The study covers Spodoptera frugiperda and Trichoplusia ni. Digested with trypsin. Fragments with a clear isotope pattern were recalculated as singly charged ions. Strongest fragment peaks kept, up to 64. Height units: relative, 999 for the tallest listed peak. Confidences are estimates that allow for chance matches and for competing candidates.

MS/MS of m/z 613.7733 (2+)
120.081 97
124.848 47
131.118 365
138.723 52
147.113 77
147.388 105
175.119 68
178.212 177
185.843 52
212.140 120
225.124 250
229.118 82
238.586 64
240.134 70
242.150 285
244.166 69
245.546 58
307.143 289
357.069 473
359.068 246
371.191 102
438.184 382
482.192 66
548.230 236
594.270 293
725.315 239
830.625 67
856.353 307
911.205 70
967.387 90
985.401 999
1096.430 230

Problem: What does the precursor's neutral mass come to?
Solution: 1225.532 Da [(m/z − 1.00728) × 2].

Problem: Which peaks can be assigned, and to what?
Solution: y1 at 147.113, y2 at 307.143, y3 at 438.184, y5 at 594.270, y6 at 725.315, y7 at 856.353, y8 at 985.401, b2 at 242.150, b3 at 371.191, y8-H2O at 967.387, y9-NH3 at 1096.430, y9-H2O²⁺ at 548.230, b2-NH3 at 225.124

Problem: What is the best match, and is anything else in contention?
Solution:
  LQEMMGVMC(cam)K - near certain, 99%

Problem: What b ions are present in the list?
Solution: b2 and b3.

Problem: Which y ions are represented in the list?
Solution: y1, y2, y3, y5, y6, y7 and y8.

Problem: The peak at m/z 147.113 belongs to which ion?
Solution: Identity of m/z 147.113: y1 - the last residue (K), charge 1+.